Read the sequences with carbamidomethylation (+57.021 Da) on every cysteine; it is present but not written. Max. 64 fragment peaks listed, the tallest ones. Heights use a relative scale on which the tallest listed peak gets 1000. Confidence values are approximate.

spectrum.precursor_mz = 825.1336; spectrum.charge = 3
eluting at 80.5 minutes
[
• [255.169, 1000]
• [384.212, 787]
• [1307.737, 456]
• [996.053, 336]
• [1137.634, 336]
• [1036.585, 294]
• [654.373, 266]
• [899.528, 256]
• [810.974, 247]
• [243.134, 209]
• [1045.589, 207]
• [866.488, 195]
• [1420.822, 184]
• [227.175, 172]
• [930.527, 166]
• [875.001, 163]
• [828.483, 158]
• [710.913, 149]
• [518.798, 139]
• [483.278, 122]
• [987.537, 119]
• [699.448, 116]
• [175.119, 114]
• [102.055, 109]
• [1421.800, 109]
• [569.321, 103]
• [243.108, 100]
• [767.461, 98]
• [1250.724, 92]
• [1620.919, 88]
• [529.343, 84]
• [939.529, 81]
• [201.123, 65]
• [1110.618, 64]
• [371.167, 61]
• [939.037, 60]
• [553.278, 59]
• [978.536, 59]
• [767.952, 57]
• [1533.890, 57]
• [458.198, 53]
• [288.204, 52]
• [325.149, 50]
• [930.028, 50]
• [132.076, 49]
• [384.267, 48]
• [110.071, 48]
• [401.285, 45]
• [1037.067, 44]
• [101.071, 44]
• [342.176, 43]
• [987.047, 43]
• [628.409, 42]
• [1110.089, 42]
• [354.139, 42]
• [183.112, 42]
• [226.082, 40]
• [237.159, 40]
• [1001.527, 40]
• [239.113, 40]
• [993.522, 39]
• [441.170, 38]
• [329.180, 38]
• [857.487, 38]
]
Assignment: [Formyl]-LLEVNQQSLLGLTHAEAVQLLR
Match confidence: good, 85%
Error: +3.6 ppm
Share of listed intensity explained: 91%
Observed mass: 2472.379 Da
Order not fixed by the main ion series: L1-L2
Marked peaks: 175.119 y1; 288.204 y2; 401.285 y3; 529.343 y4; 628.409 y5; 699.448 y6; 828.483 y7; 899.528 y8; 1036.585 y9; 518.798 y9++; 1137.634 y10; 569.321 y10++; 1250.724 y11; 1307.737 y12; 654.373 y12++; 1420.822 y13; 710.913 y13++; 1533.890 y14; 767.461 y14++; 1620.919 y15; 810.974 y15++; 875.001 y16++; 939.037 y17++; 996.053 y18++; 1045.589 y19++; 255.169 b2; 384.212 b3; 483.278 b4; 866.488 y16-NH3++; 930.028 y17-H2O++; 930.527 y17-NH3++; 987.047 y18-H2O++; 987.537 y18-NH3++; 237.159 b2-H2O; 227.175 a2; 183.112 internal SL-H2O; 201.123 internal SL; 239.113 internal TH; 243.108 internal NQ; 243.134 internal LE; 329.180 internal QSL; 342.176 internal VNQ; 371.167 internal NQQ; 458.198 internal NQQS; 101.071 imm Q; 102.055 imm E; 110.071 imm H; 767.952 y14++ isotope; 939.529 y17++ isotope

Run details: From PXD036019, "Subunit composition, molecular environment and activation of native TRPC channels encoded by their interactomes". The study's record names Mus musculus and Rattus norvegicus. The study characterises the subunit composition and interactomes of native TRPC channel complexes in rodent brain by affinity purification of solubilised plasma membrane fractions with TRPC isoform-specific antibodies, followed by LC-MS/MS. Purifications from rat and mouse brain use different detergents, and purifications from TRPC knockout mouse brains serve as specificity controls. Sample conditions: material: brain plasma membrane-enriched fraction; genotype: TRPC1 knockout; treatment: affinity purification with anti-TRPC1 antibodies (1A+1B); extract: solubilised in ComplexioLyte CL-91. The proteins had been digested by trypsin.